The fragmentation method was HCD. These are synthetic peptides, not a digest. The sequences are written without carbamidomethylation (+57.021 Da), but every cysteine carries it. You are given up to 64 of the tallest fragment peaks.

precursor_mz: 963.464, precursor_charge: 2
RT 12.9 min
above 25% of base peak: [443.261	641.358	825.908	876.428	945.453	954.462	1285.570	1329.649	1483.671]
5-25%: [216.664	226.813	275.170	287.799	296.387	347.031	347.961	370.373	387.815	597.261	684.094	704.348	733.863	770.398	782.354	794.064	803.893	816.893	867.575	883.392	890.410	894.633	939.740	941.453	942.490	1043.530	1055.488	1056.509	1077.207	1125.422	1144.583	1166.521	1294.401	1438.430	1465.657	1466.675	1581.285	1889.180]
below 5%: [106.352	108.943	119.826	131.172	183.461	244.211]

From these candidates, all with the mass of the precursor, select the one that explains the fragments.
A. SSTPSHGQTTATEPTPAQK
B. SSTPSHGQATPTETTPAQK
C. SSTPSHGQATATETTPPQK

Choose A, SSTPSHGQTTATEPTPAQK.

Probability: 99%
Peak identities: {"y16^2": 825.91, "precursor-18^2": 954.46, "y4": 443.26, "y6": 641.36, "b13": 1285.57, "y13": 1329.65, "y17^2": 876.43, "b15": 1483.67, "y14^2": 733.86, "y11": 1144.58, "y9": 942.49, "b6": 597.26, "b9": 883.39, "y10": 1043.53, "y2": 275.17, "b18^2": 890.41, "y16-18^2": 816.89, "b15-18": 1465.66, "y7": 770.40, "b11": 1055.49, "b8": 782.35}